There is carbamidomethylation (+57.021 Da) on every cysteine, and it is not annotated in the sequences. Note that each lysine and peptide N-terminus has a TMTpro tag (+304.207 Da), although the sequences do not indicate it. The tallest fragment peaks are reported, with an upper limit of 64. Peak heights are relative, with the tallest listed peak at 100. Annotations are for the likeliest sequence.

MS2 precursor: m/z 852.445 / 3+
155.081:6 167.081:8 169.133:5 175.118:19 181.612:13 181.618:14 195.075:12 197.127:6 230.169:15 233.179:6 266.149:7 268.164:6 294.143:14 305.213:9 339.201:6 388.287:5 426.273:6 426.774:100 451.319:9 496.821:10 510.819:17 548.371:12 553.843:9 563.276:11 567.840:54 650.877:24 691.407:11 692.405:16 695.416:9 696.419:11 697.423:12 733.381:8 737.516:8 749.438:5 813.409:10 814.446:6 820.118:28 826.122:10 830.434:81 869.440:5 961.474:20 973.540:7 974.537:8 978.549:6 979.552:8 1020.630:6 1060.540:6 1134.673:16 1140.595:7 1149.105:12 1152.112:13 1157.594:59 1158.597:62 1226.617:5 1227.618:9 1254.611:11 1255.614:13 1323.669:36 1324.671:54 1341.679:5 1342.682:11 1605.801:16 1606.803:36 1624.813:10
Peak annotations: 155.08 -> PG internal, 169.13 -> PV-CO internal, 175.12 -> y1, 197.13 -> PV internal, 268.16 -> PGI internal, 305.21 -> cleaved tag, 339.20 -> PGIA internal, 426.77 -> b2²⁺, 510.82 -> b4²⁺, 563.28 -> y5, 567.84 -> b5²⁺, 650.88 -> b7-H3PO4²⁺, 733.38 -> y7, 737.52 -> b1, 813.41 -> y8-NH3, 830.43 -> y8, 961.47 -> y9, 1020.63 -> b4, 1060.54 -> y10, 1134.67 -> b5, 1157.59 -> y11, 1158.60 -> y11 isotope, 1226.62 -> y12-H3PO4, 1323.67 -> y13-H3PO4, 1324.67 -> y13-H3PO4 isotope, 1605.80 -> y16-H3PO4
Peptide call: KDPANPS(ph)PVMPGIATSER
Confidence: 0.99
PTMs: phosphorylation on S7
Monoisotopic mass: 2554.3112 Da
Explained intensity: 61%
Bonds covered: 11 of 17
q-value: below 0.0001
Taxon: Homo sapiens
Precursor neutral mass: 2554.313 Da
Stretches of unproven order: P3-A4, P6-S7, G12-I13, A14-E17

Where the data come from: The sample comes from Homo sapiens. Experimental condition: strain: RPE1; material: cells; tmt mix: wild type and Cdh1 mutant, barasertib and untreated. The enzyme used for digestion was trypsin. How were the spectra acquired? On Orbitrap Eclipse, using HCD.